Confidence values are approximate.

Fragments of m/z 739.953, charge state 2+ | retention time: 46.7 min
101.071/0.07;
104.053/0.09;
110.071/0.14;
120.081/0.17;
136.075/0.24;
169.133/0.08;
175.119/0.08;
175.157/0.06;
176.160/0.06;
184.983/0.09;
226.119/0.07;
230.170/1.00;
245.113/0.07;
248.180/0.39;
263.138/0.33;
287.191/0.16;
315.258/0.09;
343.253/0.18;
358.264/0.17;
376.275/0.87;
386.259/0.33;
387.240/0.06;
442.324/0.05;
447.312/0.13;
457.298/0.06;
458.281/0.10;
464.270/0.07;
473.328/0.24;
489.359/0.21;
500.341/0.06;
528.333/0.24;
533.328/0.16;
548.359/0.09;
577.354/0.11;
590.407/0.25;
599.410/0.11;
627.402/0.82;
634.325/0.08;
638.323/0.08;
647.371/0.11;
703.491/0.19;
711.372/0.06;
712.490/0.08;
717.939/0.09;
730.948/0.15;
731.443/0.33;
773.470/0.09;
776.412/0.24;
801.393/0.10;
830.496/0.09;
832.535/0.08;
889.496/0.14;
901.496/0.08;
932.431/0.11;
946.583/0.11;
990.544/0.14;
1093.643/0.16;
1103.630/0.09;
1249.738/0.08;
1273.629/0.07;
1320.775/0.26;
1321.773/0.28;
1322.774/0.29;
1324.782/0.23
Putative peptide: [TMT6plex]-GVFNELTLK[TMT6plex]
Probability: 99%
Mods: a TMT 6/10/11-plex tag on the N-terminus and a TMT 6/10/11-plex tag on K9; Formula: C63[13C]8H117N13[15N]2O18; Share of listed intensity explained: 45%; Cleavages seen: 8 of 8; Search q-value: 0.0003; Cleavage: one end was not made by the enzyme; Stretches of unproven order: none
Fragment assignments: 120.081 immonium F, 230.170 cleaved tag, 287.191 b1, 358.264 a2, 376.275 y1, 386.259 b2, 489.359 y2, 533.328 b3, 590.407 y3, 647.371 b4, 703.491 y4, 730.948 prec-18^2, 731.443 prec-17^2, 776.412 b5, 832.535 y5, 889.496 b6, 946.583 y6, 990.544 b7, 1093.643 y7, 1103.630 b8

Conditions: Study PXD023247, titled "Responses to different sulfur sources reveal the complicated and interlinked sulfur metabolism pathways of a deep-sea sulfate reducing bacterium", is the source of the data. The sample derives from Oceanidesulfovibrio marinus. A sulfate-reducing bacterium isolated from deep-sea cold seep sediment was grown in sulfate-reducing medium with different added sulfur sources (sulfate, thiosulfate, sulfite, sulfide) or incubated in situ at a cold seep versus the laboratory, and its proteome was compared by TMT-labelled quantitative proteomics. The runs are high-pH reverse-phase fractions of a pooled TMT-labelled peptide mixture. Sample conditions: run type: fraction series; strain: CS1; material: cells. The digesting enzyme was trypsin. The measurements used Q Exactive Plus as the mass spectrometer and HCD for fragmentation.